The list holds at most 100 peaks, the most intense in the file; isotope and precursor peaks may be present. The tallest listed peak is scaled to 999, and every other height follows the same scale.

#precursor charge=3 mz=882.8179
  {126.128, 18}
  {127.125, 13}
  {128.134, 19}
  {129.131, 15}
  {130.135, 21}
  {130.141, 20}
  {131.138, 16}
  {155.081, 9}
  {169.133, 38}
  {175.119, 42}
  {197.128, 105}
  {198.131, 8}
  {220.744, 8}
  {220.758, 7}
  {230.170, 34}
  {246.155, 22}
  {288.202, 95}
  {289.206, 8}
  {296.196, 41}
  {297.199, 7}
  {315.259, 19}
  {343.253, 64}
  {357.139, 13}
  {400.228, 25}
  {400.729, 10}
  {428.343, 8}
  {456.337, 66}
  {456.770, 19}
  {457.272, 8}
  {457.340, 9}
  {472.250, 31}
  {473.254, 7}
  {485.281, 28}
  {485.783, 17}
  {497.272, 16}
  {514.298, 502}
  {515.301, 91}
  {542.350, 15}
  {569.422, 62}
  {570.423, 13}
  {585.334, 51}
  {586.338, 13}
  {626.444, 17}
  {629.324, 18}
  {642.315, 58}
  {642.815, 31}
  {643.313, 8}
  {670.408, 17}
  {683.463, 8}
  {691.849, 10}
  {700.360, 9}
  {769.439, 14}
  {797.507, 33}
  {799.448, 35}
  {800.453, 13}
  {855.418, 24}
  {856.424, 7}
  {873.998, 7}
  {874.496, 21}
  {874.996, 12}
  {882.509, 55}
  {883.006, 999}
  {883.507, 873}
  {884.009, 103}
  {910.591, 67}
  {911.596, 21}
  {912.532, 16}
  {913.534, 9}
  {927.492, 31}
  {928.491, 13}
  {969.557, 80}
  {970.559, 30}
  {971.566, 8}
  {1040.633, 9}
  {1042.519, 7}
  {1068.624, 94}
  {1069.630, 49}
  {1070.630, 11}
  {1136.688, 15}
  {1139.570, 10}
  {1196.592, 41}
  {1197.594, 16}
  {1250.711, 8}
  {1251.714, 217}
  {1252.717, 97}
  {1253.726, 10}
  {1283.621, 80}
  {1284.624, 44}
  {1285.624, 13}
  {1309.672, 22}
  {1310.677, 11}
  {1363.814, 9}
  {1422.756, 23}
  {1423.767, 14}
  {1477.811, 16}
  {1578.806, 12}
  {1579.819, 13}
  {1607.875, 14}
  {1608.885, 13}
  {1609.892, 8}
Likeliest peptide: [+229.1629]-QLAQELGVPVVPGSN[+0.9840]GAVDIPEAR [98%]
Modified residues: a TMT 6/10/11-plex tag on the N-terminus and deamidation on N15
Formula: C113[13C]4H193N30[15N]O38
Precursor error: +3.4 ppm
Share of listed intensity explained: 22%
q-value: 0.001
Order taken from the database: Q1-A3, P9-V10, P12-S14, G16-V18, P21-E22
Fragment ions: 126.128: reporter, 127.125: reporter, 128.134: reporter, 129.131: reporter, 130.135: reporter, 130.141: reporter, 131.138: reporter, 175.119: y1, 230.170: intact tag, 246.155: y2, 296.196: int(VPV), 297.199: int(VPV) isotope, 357.139: int(PGSN[+0.9840]), 472.250: y4, 473.254: y4 isotope, 542.350: b3, 585.334: y5, 586.338: y5 isotope, 642.315: y13^2, 642.815: y13^2 isotope, 643.313: y13^2 2nd isotope, 670.408: b4, 691.849: y14^2, 700.360: y6, 799.448: b5, 800.453: b5 isotope, 912.532: b6, 913.534: b6 isotope, 927.492: y9, 928.491: y9 isotope, 969.557: b7, 970.559: b7 isotope, 971.566: b7 2nd isotope, 1040.633: a8, 1042.519: y10, 1068.624: b8, 1069.630: b8 isotope, 1070.630: b8 2nd isotope, 1283.621: y13, 1284.624: y13 isotope, 1285.624: y13 2nd isotope, 1363.814: b11, 1578.806: y16, 1579.819: y16 isotope

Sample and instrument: Sample source (organism): Oceanidesulfovibrio marinus. The sample: run type: fraction series; strain: CS1; material: cells. enzyme=trypsin. Which instrument and fragmentation? Q Exactive Plus and HCD.